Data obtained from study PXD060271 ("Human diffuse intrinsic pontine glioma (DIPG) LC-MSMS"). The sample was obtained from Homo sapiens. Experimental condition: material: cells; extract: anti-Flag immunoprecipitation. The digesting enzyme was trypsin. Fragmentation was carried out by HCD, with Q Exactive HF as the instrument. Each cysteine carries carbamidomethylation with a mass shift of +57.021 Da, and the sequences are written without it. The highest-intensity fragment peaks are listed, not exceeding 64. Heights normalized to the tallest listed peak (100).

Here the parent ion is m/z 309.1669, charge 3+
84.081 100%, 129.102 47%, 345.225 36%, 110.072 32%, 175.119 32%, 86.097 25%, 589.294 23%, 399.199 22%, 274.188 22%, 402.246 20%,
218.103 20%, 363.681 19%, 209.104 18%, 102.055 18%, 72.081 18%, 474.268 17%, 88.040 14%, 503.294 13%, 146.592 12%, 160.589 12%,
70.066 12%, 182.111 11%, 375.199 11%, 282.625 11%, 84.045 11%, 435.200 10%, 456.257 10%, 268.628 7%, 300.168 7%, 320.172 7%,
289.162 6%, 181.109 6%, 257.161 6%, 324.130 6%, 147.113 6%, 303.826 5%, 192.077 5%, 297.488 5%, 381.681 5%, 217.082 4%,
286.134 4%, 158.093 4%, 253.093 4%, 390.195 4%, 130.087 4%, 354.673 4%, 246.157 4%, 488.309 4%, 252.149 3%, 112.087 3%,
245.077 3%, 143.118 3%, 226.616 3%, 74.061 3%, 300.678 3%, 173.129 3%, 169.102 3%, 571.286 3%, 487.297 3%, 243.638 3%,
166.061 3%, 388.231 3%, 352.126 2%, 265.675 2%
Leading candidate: KAHDEAVR - 99%
Theoretical neutral mass: 924.4777 Da; Share of listed intensity explained: 67%; Organism: Homo sapiens; Neutral mass: 924.479 Da
Identified fragments: y1 +R 175.12, y2 +V 274.19, y3 +A 345.23, y4 +E 474.27, y5 +D 589.29, y6++ +H 363.68, y7++ +A 399.20, b3++ +KAH 169.10, b4++ +D 226.62, y1-NH3 158.09, y2-NH3 257.16, y4-H2O 456.26, y5-H2O 571.29, y6-H2O++ 354.67, y7-H2O++ 390.20, b3-NH3 320.17, b3-NH3++ 160.59, b4-NH3 435.20, b4-NH3++ 218.10, b5-NH3++ 282.63, int. AH-CO 181.11, int. AH 209.10, int. DE-CO 217.08, int. DE 245.08, int. HD 253.09, int. AHD 324.13, V immonium 72.08, E-H2O immonium 84.05, K-NH3 immonium 84.08, D immonium 88.04, E immonium 102.06, H immonium 110.07, R-NH3 immonium 112.09